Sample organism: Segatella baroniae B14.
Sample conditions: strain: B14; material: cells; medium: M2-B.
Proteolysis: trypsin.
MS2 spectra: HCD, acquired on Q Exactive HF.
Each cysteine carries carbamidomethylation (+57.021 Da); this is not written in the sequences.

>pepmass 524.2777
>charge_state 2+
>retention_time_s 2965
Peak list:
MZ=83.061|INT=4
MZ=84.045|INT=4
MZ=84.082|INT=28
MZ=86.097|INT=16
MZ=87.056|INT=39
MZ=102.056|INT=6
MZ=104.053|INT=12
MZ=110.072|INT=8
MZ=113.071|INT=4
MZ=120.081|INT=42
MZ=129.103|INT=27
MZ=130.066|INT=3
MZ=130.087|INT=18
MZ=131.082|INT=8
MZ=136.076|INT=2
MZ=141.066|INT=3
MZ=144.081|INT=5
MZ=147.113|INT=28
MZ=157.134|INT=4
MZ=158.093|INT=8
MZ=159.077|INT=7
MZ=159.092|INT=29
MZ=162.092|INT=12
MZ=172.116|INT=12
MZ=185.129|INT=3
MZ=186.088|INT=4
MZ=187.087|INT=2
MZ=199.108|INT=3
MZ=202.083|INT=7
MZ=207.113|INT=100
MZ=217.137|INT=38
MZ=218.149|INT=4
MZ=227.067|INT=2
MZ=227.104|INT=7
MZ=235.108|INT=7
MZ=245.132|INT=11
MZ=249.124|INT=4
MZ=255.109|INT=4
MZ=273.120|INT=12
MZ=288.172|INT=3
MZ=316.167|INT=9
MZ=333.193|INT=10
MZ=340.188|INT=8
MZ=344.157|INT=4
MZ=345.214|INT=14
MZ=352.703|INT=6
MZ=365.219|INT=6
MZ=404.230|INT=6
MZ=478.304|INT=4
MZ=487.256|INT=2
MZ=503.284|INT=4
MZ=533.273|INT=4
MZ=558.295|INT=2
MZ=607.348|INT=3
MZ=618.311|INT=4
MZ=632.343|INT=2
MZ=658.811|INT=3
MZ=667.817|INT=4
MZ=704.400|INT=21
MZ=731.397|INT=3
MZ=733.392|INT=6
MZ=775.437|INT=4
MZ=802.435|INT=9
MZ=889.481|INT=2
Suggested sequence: ASNAPELFAK [99%]
Elemental formula: C47H74N12O15; Calculated monoisotopic mass: 1046.5397 Da; Error: +1.1 ppm; Explained intensity: 45%; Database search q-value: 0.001; Source protein: Triosephosphate isomerase (tpiA_2, D8DVS6); Taxon: Segatella baroniae; Observed mass: 1046.541 Da
Peak assignments: 84.05 immonium E-H2O, 84.08 immonium K-NH3, 86.10 immonium L/I, 87.06 immonium N, 102.06 immonium E, 120.08 immonium F, 129.10 y1-H2O, 130.09 y1-NH3, 131.08 a2, 141.07 b2-H2O, 147.11 y1, 159.08 b2, 218.15 y2, 255.11 b3-H2O, 273.12 b3, 340.19 internal PEL, 344.16 b4, 352.70 y6^2+, 365.22 y3, 478.30 y4, 487.26 internal PELF, 558.30 internal PELFA, 607.35 y5, 704.40 y6, 775.44 y7, 889.48 y8